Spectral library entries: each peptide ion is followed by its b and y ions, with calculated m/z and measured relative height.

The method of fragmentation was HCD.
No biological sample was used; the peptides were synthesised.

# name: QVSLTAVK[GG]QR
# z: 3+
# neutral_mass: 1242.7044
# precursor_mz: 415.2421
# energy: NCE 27
[175.119,10.0] y1+
[228.134,5.0] b2+
[273.161,8.0] y3++
[303.178,39.0] y2+
[315.166,2.0] b3+
[322.696,20.0] y4++
[358.214,8.0] y5++
[408.738,17.0] y6++
[428.250,3.0] b4+
[465.280,3.0] y7++
[471.274,3.0] b8++
[508.796,3.0] y8++
[529.298,4.0] b5+
[545.315,100.0] y3+
[600.335,4.0] b6+
[644.384,39.0] y4+
[699.404,1.0] b7+
[715.421,25.0] y5+
[816.469,18.0] y6+
//

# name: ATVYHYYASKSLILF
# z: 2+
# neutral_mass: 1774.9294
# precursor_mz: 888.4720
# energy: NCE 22
[166.086,4.0] y1+
[272.160,2.0] b3+
[279.170,11.0] y2+
[392.254,3.0] y3+
[435.224,3.0] b4+
[572.283,10.0] b5+
[636.306,4.0] b11++
[671.364,10.0] y11++
[692.848,17.0] b12++
[749.390,74.0] b13++
[752.895,5.0] y12++
[802.430,3.0] y13++
[805.932,100.0] b14++
[807.497,4.0] y7+
[878.535,4.0] y8+
[898.409,11.0] b7+
[969.446,11.0] b8+
[1041.598,5.0] y9+
[1056.479,8.0] b9+
[1184.573,4.0] b10+
[1204.661,7.0] y10+
[1341.720,3.0] y11+
[1384.690,3.0] b12+
[1497.774,4.0] b13+
//

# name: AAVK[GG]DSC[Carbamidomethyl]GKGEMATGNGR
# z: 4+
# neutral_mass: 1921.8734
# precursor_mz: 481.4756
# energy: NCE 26
[143.081,22.0] b2+
[173.595,2.0] y3++
[175.119,3.0] y1+
[202.106,3.0] y4++
[232.140,7.0] y2+
[242.150,9.0] b3+
[252.630,28.0] y5++
[346.183,20.0] y3+
[403.205,99.0] y4+
[484.288,8.0] b4+
[504.252,100.0] y5+
[539.259,6.0] y11++
[544.761,3.0] b10++
[561.251,9.0] y15+++
[575.290,23.0] y6+
[594.274,37.0] y16+++
[599.315,10.0] b5+
[609.283,45.0] b11++
[617.953,4.0] y17+++
[619.274,5.0] y12++
[662.790,6.0] y13++
[674.803,44.0] b12++
[686.347,6.0] b6+
[710.321,29.0] b13++
[720.304,6.0] y14++
[846.377,6.0] b7+
//

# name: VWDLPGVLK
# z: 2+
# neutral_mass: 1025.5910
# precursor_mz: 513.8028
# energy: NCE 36
[147.113,9.0] y1+
[260.197,22.0] y2+
[286.155,15.0] b2+
[359.265,5.0] y3+
[401.182,12.0] b3+
[416.287,6.0] y4+
[513.340,100.0] y5+
[626.424,25.0] y6+
[668.340,2.0] b6+
[741.451,53.0] y7+
[927.530,16.0] y8+
//